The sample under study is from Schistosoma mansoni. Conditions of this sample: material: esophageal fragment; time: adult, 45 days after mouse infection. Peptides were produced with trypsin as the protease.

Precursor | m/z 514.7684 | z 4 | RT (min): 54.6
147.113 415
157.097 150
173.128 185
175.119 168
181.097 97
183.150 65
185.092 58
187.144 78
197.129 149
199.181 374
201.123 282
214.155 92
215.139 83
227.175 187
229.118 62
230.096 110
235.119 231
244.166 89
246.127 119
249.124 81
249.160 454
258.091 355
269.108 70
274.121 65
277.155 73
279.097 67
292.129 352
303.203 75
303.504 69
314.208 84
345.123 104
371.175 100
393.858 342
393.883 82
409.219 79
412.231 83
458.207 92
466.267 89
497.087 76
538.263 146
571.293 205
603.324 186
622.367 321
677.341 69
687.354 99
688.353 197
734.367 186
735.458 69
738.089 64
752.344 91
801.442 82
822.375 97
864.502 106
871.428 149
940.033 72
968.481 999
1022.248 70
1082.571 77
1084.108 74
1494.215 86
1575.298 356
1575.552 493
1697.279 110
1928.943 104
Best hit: LLSPC[Carbamidomethyl]LYQLPHMHYGVK, probability 0.99
PTMs: carbamidomethylation on C5
Molecular formula: C95H146N24O23S2
Theoretical neutral mass: 2055.0434 Da
Error: +0.5 ppm
Bond coverage: 10 of 16
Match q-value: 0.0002
Neutral mass: 2055.044 Da
Residues whose order the peaks leave open: P4-C5, L6-L9, G15-V16
Annotated peaks: y(1)+ (147.113); a(2)+ (199.181); b(2)+ (227.175); y(3)+ (303.203); b(3)+ (314.208); internal SPC[Carbamidomethyl] (345.123); internal PC[Carbamidomethyl]L (371.175); internal LSPC[Carbamidomethyl] (458.207); y(4)+ (466.267); b(5)+ (571.293); y(5)+ (603.324); y(6)+ (734.367); y(7)+ (871.428); y(8)+ (968.481)